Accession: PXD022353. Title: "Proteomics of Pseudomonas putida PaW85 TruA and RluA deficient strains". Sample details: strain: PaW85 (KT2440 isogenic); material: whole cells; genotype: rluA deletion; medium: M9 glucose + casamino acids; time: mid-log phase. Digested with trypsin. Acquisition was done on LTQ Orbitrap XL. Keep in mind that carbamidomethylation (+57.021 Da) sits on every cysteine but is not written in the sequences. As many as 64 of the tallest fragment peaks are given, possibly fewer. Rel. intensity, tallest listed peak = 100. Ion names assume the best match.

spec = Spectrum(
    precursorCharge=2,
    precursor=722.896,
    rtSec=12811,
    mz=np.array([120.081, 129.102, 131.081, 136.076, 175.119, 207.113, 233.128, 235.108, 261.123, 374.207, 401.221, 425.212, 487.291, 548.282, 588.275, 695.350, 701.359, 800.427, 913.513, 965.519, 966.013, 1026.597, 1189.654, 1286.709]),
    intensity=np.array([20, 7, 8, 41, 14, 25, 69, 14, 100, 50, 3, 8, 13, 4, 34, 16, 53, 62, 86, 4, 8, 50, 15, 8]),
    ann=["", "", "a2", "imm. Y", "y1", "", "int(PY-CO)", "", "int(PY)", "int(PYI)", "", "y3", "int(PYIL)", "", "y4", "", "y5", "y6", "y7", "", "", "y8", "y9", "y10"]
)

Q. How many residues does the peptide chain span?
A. 12 residues in total.

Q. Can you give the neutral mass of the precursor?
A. Neutral mass = 2 × (m/z − 1.00728) = 1443.777 Da.

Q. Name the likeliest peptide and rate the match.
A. SAPYILVLYYSR
Certainty: 99%